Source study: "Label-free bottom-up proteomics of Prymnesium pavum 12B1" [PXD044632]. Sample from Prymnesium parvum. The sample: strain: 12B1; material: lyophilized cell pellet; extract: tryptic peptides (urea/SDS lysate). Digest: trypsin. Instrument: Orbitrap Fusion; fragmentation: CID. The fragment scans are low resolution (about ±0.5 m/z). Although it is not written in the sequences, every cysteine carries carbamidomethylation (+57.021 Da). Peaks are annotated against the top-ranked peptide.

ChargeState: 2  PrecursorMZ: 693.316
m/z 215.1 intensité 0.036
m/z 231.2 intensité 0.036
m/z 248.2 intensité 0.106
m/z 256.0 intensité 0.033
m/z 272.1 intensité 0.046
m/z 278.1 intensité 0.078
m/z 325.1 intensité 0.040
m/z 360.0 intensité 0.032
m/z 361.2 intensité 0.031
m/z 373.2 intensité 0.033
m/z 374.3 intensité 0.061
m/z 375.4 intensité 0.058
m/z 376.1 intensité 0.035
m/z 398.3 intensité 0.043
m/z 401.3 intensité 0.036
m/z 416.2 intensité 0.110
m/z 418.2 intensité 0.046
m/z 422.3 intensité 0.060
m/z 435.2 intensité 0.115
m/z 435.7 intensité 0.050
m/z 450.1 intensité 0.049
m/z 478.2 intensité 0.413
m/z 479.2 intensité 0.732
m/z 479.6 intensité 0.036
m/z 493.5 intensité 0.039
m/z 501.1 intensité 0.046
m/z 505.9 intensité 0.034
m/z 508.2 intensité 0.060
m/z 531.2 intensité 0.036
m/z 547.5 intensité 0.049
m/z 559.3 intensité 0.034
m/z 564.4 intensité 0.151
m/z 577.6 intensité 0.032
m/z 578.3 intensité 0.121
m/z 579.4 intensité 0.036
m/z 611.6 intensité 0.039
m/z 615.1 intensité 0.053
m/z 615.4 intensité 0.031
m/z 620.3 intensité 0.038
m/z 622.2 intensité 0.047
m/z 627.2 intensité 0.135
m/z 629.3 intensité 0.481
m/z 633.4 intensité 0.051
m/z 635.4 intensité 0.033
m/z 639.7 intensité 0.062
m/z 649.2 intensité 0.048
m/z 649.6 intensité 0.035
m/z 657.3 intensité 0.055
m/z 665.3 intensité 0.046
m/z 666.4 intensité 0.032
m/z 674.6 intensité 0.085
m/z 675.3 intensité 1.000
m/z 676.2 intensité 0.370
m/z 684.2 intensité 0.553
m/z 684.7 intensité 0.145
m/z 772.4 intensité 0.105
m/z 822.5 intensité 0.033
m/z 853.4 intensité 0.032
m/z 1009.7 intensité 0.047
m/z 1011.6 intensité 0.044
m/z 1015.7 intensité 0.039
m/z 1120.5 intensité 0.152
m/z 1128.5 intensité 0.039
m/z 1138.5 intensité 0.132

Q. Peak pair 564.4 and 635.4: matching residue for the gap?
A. That is a gap of 71.0, so it matches alanine (A) (residue mass 71.0).

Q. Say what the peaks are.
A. y2+ 248.2, y6+ 564.4, y7+ 635.4, y8+ 772.4, y11+ 1128.5, b7+ 822.5, b11+ 1138.5, y2-NH3+ 231.2, b11-H2O+ 1120.5, p-H2O++ 684.2

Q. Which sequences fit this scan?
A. EQIDQHASGGDTK
Reliability: very strong